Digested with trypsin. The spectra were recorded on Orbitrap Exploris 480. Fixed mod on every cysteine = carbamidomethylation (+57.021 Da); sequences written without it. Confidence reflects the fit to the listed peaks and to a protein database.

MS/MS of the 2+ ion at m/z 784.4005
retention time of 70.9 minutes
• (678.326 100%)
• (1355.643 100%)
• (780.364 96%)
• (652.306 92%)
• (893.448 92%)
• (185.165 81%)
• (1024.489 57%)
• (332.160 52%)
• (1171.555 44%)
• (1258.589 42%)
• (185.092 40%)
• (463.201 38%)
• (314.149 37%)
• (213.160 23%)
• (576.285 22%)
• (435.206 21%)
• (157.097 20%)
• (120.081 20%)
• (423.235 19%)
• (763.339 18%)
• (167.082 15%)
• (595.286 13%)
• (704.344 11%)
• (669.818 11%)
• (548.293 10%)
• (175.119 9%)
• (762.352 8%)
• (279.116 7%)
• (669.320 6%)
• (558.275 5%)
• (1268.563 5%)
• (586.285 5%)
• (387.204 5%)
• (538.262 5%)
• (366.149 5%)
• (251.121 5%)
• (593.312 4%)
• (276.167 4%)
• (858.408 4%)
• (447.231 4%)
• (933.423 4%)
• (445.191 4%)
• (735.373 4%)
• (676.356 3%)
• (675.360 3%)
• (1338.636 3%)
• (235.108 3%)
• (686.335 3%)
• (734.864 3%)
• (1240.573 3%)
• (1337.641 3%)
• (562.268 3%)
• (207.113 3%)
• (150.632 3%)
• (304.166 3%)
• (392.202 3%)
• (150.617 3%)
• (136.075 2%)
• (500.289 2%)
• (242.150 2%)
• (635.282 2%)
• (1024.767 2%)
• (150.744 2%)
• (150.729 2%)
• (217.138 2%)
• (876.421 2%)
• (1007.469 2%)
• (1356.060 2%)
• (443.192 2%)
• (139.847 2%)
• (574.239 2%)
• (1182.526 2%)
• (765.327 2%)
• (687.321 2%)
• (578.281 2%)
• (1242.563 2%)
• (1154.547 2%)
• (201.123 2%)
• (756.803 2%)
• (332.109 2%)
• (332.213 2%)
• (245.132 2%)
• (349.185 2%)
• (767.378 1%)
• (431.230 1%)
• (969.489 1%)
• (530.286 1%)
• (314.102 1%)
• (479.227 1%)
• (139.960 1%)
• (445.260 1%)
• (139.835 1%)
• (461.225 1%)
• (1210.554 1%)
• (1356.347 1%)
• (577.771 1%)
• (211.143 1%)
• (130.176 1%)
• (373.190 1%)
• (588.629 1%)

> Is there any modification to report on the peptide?
No modification to report.

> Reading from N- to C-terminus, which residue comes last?
R, that is, arginine.

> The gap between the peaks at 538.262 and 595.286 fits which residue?
The gap comes to 57.024. The residue that fits is glycine (G), residue mass 57.021.

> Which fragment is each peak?
y_12++ 678.326 | y_12+ 1355.643 | y_7+ 780.364 | y_6+ 652.306 | y_8+ 893.448 | a_2+ 185.165 | y_9+ 1024.489 | internal PSF 332.160 | y_10+ 1171.555 | y_11+ 1258.589 | internal PS 185.092 | internal PSFM 463.201 | internal PSF-H2O 314.149 | b_2+ 213.160 | internal PSFML 576.285 | internal PS-CO 157.097 | Imm-F 120.081 | y_3+ 423.235 | y_7-NH3+ 763.339 | internal PS-H2O 167.082 | y_5+ 595.286 | internal PSFMLQ 704.344 | y_12-NH3++ 669.818 | y_1+ 175.119 | y_7-H2O+ 762.352 | internal FM 279.116 | y_12-H2O++ 669.320 | y_10++ 586.285 | y_4+ 538.262 | internal SFM 366.149 | internal FM-CO 251.121 | y_2+ 276.167 | y_8++ 447.231 | b_6+ 675.360 | y_12-H2O+ 13C 1338.636 | internal SF 235.108 | y_13++ 734.864 | y_11-H2O+ 1240.573 | y_12-H2O+ 1337.641 | internal SF-CO 207.113 | internal FML 392.202 | internal LQ 242.150 | y_6-NH3+ 635.282 | internal ML-CO 217.138 | y_8-NH3+ 876.421 | y_9-NH3+ 1007.469 | internal ML 245.132 | y_10-NH3++ 577.771 | internal IP 211.143 | internal MLQ 373.190

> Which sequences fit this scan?
VIPSFMLQGGDFTR
Posterior probability: 0.99

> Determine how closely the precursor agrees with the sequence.
The deviation from the calculated m/z of 784.4005 is 0.0 ppm.

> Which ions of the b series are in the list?
b2 and b6.

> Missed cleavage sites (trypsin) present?
No missed sites.